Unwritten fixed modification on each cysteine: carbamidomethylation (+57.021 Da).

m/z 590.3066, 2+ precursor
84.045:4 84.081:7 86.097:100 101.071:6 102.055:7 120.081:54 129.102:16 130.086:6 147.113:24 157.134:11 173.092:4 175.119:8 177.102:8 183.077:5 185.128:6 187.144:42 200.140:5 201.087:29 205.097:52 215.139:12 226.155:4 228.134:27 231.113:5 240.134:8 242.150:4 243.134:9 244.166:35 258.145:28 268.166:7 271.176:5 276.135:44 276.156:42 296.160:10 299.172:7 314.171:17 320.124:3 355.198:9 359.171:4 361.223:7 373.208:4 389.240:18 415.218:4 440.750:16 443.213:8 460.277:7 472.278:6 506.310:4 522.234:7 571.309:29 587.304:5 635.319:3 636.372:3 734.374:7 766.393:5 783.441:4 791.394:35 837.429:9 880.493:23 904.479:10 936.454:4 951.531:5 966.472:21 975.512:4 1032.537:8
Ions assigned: 147.113 y1 +K, 244.166 y2 +P, 373.208 y3 +E, 472.278 y4 +V, 587.304 y5 +D, 734.374 y6 +F, 791.394 y7 +G, 904.479 y8 +L, 975.512 y9 +A, 1032.537 y10 +G, 205.097 b2 +FG, 276.135 b3 +A, 936.454 b9, 129.102 y1-18, 130.086 y1-17, 226.155 y2-18, 355.198 y3-18, 177.102 a2, 157.134 internal AL-28, 185.128 internal AL, 242.150 internal GAL, 299.172 internal GALG, 320.124 internal GFD, 84.045 imm(E-18), 84.081 imm(K-17), 86.097 imm(L/I), 102.055 imm(E), 120.081 imm(F)
Sequence: FGALGFDVEPK
P(correct): 99%
Molecular formula: C56H82N12O16
Precursor mass error: +1.2 ppm
Bonds covered: 10 of 10
Source protein: Slr1206 protein (slr1206, P73356)
Protein positions: 45-55
Observed mass: 1178.599 Da
Stretches of unproven order: none

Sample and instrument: Species sampled: Synechocystis sp. PCC 6803 substr. GT-I. Sample conditions: strain: PCC 6803 substrain GT-I; material: cells; medium: BG-11; setting: turbidostat photobioreactor, artificial day-night light regime, 7% CO2. Proteins were proteolysed with trypsin. The instrument in this experiment was Q Exactive HF; ions were fragmented by HCD.